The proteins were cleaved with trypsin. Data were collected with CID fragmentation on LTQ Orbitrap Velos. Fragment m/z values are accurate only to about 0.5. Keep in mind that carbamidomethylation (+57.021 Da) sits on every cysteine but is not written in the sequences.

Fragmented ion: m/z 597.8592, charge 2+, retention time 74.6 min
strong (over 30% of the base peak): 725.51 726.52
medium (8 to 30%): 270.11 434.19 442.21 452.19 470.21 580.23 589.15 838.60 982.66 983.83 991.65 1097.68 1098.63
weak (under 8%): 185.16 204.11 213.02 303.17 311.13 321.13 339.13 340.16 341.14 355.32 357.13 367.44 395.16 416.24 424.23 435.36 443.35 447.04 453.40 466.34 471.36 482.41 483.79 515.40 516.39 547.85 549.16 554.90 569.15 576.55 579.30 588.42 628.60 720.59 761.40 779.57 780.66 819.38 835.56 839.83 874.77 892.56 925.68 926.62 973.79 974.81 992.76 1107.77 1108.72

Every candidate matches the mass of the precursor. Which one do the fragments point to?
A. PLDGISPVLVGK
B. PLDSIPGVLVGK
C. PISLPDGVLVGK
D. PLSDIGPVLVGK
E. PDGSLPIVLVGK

(E)

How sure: 99%
Assignments: y2 204.11 | b2 213.02 | b3 270.11 | y3 303.17 | b4-H2O 339.13 | b4 357.13 | y4 416.24 | a5 442.21 | b5-H2O 452.19 | b5 470.21 | b5 isotope 471.36 | y5 515.40 | precursor-H2O 2+ 589.15 | y7 725.51 | y7 isotope 726.52 | b8-H2O 761.40 | b8 779.57 | b8 isotope 780.66 | y8 838.60 | b9 892.56 | y9 925.68 | y9 isotope 926.62 | y10 982.66 | y10 isotope 983.83 | b10 991.65 | b10 isotope 992.76 | y11 1097.68 | y11 isotope 1098.63